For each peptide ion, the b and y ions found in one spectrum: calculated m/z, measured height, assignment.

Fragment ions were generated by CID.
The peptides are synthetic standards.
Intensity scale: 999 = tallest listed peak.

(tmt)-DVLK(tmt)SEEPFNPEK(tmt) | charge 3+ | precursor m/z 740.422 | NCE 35
301.689=20 y3 2+
345.197=100 b1
358.711=70 y4 2+
376.276=190 y1
444.266=90 b2
457.807=130 b4 2+
480.771=50 y6 2+
501.323=100 b5 2+
505.318=50 y2
557.350=70 b3
565.845=420 b6 2+
602.371=789 y3
630.366=999 b7 2+
678.892=190 b8 2+
716.414=220 y4
752.427=140 b9 2+
809.448=569 b10 2+
831.959=80 y10 2+
857.974=30 b11 2+
863.482=60 y5
888.501=100 y11 2+
914.608=40 b4
922.496=160 b12 2+
938.035=180 y12 2+
960.535=470 y6
1001.640=10 b5
1089.578=90 y7
1130.682=40 b6
1218.620=20 y8
1259.725=180 b7
1305.652=40 y9
1503.846=10 b9
1617.889=20 b10

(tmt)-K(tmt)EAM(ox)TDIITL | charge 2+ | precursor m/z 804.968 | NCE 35
518.299=22 b5 2+
575.813=821 b6 2+
587.428=22 b1
632.355=910 b7 2+
675.392=122 y6
688.897=999 b8 2+
716.471=55 b2
739.420=355 b9 2+
787.508=44 b3
934.543=11 b4
1150.618=22 b6
1263.702=44 b7
1376.786=22 b8

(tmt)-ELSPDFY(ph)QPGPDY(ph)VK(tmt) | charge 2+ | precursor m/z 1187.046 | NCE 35
359.213=90 b1
376.276=470 y1
472.297=190 b2
475.344=160 y2
542.768=40 y7 2+
559.329=410 b3
656.382=70 b4
718.374=270 y3
728.312=30 y9 2+
771.409=549 b5
801.846=50 y10 2+
833.401=30 y4
859.359=20 y11 2+
907.886=30 y12 2+
918.477=170 b6
930.453=240 y5
951.402=140 y13 2+
987.475=250 y6
1084.528=999 y7
1161.507=310 b7
1212.586=30 y8
1289.565=629 b8
1386.618=60 b9
1443.640=110 b10
1455.616=80 y9
1540.692=50 b11
1602.684=300 y10
1655.719=150 b12
1717.711=150 y11
1814.764=140 y12
1898.749=50 b13
1901.796=70 y13
1997.817=310 b14

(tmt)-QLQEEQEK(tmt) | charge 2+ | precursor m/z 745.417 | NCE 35
358.229=627 b1
376.276=627 y1
471.313=418 b2
505.318=232 y2
599.371=465 b3
633.377=453 y3
728.414=604 b4
762.419=232 y4
857.457=430 b5
891.462=569 y5
985.515=325 b6
1019.521=407 y6
1114.558=604 b7
1132.605=999 y7

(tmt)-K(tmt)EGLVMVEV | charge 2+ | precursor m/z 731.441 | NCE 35
443.792=140 b4 2+
493.326=320 b5 2+
558.846=909 b6 2+
587.428=30 b1
608.380=999 b7 2+
672.902=779 b8 2+
716.471=30 b2
773.492=10 b3
886.576=50 b4
985.645=80 b5
1116.685=80 b6
1215.754=40 b7

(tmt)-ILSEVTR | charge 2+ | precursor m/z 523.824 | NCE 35
175.119=240 y1
276.167=20 y2
296.158=20 y5 2+
343.254=320 b1
375.235=659 y3
456.338=190 b2
504.278=50 y4
543.370=90 b3
591.310=190 y5
672.413=999 b4
704.394=719 y6
771.481=619 b5
872.529=350 b6

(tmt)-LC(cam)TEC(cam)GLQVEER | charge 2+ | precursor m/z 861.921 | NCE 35
304.162=422 y2
343.254=422 b1
387.211=11 y6 2+
415.722=22 y7 2+
433.204=89 y3
503.285=322 b2
532.273=211 y4
560.259=55 y9 2+
604.333=189 b3
660.331=133 y5
690.798=22 y11 2+
733.375=611 b4
773.415=89 y6
830.437=422 y7
893.406=244 b5
950.427=633 b6
990.467=766 y8
1063.511=577 b7
1119.510=211 y9
1191.570=699 b8
1220.558=400 y10
1290.638=400 b9
1380.588=799 y11
1419.681=699 b10
1548.724=999 b11

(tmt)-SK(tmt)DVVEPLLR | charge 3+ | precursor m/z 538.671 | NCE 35
175.119=70 y1
337.734=30 b2 2+
395.247=999 b3 2+
444.781=190 b4 2+
494.316=160 b5 2+
498.340=400 y4
558.837=779 b6 2+
607.363=240 b7 2+
627.382=40 y5
649.406=120 y9 2+
663.905=360 b8 2+
720.447=170 b9 2+
726.451=70 y6
825.519=270 y7
940.546=20 y8
987.624=20 b5
1116.667=20 b6

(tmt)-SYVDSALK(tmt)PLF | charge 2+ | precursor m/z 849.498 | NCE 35
317.202=30 b1
376.223=20 y3
480.266=60 b2
579.334=60 b3
661.890=999 b8 2+
694.361=370 b4
710.416=50 b9 2+
733.481=100 y4
766.958=190 b10 2+
781.393=50 b5
852.430=50 b6
917.602=30 y6
965.514=100 b7
1004.634=270 y7
1119.661=70 y8
1218.729=40 y9
1322.772=70 b8
1381.793=20 y10

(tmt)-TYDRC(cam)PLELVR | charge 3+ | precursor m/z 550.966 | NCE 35
175.119=130 y1
258.661=10 y4 2+
274.187=20 y2
331.218=40 b1
363.729=50 y6 2+
383.208=240 b4 2+
387.271=220 y3
443.744=40 y7 2+
463.224=170 b5 2+
494.281=290 b2
511.750=60 b6 2+
516.314=370 y4
521.795=959 y8 2+
568.292=120 b7 2+
579.308=30 y9 2+
609.308=490 b3
629.398=120 y5
632.813=999 b8 2+
660.840=80 y10 2+
689.355=819 b9 2+
726.451=509 y6
738.890=529 b10 2+
765.409=20 b4
886.482=150 y7

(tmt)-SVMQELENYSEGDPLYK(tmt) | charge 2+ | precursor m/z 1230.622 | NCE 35
376.276=50 y1
416.271=30 b2
539.339=110 y2
547.311=40 b3
652.423=20 y3
675.370=70 b4
749.476=999 y4
804.412=150 b5
864.503=20 y5
917.496=120 b6
921.524=90 y6
1046.539=160 b7
1050.567=40 y7
1137.599=120 y8
1160.582=120 b8
1300.662=60 y9
1323.645=150 b9
1410.677=40 b10
1414.705=80 y10
1539.720=70 b11
1543.748=50 y11
1596.741=20 b12
1656.832=50 y12
1711.768=599 b13
1785.874=20 y13
1921.905=20 b15

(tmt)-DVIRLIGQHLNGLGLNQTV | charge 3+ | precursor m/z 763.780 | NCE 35
345.197=36 b1
347.193=18 y3
444.266=36 b2
461.235=36 y4
470.313=36 b6 2+
562.853=143 b8 2+
631.341=232 y6
675.860=54 y13 2+
687.925=446 b10 2+
713.451=535 b4
732.402=18 y14 2+
744.425=321 y7
773.457=232 b12 2+
801.446=54 y8
829.999=999 b13 2+
858.510=482 b14 2+
866.995=18 y16 2+
915.489=999 y9
923.536=54 y17 2+
939.619=18 b6
972.073=713 b16 2+
973.071=214 y18 2+
1028.573=54 y10
1036.102=232 b17 2+
1124.699=18 b8
1165.632=18 y11

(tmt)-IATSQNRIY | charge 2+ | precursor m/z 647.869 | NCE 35
295.165=20 y2
343.254=270 b1
414.291=170 b2
451.266=110 y3
500.790=999 b7 2+
515.339=170 b3
557.333=460 b8 2+
565.309=140 y4
602.371=130 b4
693.368=30 y5
730.430=190 b5
780.400=100 y6
844.473=90 b6
881.448=210 y7
952.485=589 y8